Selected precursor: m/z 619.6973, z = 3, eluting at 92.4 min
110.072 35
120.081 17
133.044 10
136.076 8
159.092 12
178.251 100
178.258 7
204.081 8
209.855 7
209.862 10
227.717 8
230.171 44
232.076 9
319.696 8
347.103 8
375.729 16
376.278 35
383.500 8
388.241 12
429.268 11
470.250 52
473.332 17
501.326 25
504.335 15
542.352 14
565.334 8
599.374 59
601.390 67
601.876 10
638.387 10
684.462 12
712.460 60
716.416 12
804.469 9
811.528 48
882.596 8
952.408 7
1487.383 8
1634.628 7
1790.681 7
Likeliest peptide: [TMT6plex]-GAALGIVVC[Carbamidomethyl]ADPQK[TMT6plex]
Estimated confidence: firm
Runners-up: n/a
Mods: a TMT 6/10/11-plex tag on the N-terminus, carbamidomethylation on C9 and a TMT 6/10/11-plex tag on K14
Molecular formula: C76[13C]8H143N19[15N]2O23S
Error: +5.7 ppm
Share of listed intensity explained: 48%
Bond coverage: 9 of 13
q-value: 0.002
Taxon: Desulfitobacterium hafniense
Observed mass: 1856.070 Da
Residues whose order the peaks leave open: G1-A3, V8-A10
Fragment ions: 133.04: Imm-C(cam) | 230.17: intact tag | 347.10: int. C[Carbamidomethyl]AD | 376.28: y1 | 429.27: b3 | 504.34: y2 | 542.35: b4 | 599.37: b5 | 601.39: y3 | 684.46: a6 | 712.46: b6 | 716.42: y4 | 811.53: b7

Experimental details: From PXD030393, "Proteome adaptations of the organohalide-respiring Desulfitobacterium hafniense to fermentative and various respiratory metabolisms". The sample analysed here came from Desulfitobacterium hafniense DCB-2. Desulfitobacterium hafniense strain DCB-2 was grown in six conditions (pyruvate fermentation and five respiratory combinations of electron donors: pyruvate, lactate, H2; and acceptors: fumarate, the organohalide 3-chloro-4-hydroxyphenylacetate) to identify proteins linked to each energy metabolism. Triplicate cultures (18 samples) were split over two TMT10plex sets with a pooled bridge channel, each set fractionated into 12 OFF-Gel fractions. Recorded for this sample: strain: DCB-2; material: cells; extract: OFF-Gel peptide fraction; fraction: 04. Digestion of the proteins employed trypsin. Instrument and fragmentation method: Orbitrap Fusion Lumos, HCD.